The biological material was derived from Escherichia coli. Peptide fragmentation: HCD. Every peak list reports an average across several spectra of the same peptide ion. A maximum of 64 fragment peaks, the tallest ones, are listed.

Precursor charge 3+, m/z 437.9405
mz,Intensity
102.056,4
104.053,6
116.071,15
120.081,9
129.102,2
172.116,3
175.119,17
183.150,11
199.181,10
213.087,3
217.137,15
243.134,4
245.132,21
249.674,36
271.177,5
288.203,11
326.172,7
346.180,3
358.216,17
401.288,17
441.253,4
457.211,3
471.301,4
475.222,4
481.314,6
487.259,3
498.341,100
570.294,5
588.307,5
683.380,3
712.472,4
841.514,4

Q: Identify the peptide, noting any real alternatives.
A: MLIIETLPLLR (very high, 99%)

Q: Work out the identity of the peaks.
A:
175.119,y1+
288.203,y2+
401.288,y3+
498.341,y4+
249.674,y4++
712.472,y6+
841.514,y7+
245.132,b2+
358.216,b3+
471.301,b4+
271.177,y2-NH3+
481.314,y4-NH3+
683.380,b6-H2O+
217.137,a2+
243.134,int IE
102.056,Imm-E
104.053,Imm-M

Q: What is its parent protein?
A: Pantothenate synthetase (panC, P31663), residues 1 to 11.